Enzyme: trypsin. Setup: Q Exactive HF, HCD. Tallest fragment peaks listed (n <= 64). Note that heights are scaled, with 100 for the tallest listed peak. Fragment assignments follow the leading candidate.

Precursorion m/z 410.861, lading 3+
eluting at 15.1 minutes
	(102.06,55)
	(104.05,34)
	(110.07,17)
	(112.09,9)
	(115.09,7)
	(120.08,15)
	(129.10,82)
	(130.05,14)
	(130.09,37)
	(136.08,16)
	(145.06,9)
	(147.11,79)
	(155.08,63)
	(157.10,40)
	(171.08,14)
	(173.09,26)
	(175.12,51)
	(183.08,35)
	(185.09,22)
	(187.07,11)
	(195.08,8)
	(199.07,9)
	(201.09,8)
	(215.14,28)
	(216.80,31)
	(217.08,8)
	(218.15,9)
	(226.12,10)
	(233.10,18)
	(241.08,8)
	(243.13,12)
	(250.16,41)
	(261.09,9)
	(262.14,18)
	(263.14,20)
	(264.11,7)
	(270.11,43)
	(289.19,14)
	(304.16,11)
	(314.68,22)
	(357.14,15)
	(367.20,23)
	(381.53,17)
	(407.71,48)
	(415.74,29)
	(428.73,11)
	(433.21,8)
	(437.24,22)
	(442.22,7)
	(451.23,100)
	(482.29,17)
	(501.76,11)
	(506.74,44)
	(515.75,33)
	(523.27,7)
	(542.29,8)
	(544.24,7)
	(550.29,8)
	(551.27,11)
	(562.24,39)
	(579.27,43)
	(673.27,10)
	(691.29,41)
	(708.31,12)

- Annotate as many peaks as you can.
  y8++ (451.23), a1 (102.06), y1 (175.12), y7++ (407.71), y9-H2O++ (506.74), y4++ (250.16), b2-H2O (183.08), y9++ (515.75), a2 (173.09), y5++ (314.68), y4-NH3 (482.29), y10++ (551.27), R-NH3 immonium (112.09), b2 (201.09), y8-H2O++ (442.22)

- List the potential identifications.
  1) EAESGEEPARR	confident, 99%

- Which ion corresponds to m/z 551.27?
  At m/z 551.27: y10++, corresponding to the last 10 residues (AESGEEPARR), charge 2+.

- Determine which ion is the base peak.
  Ion y8++ is the peak at m/z 451.23: the last 8 residues (SGEEPARR), charge 2+.

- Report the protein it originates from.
  Voltage-dependent N-type calcium channel subunit alpha-1B (CACNA1B, Q00975), residues 968 to 978.

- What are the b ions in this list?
  b2.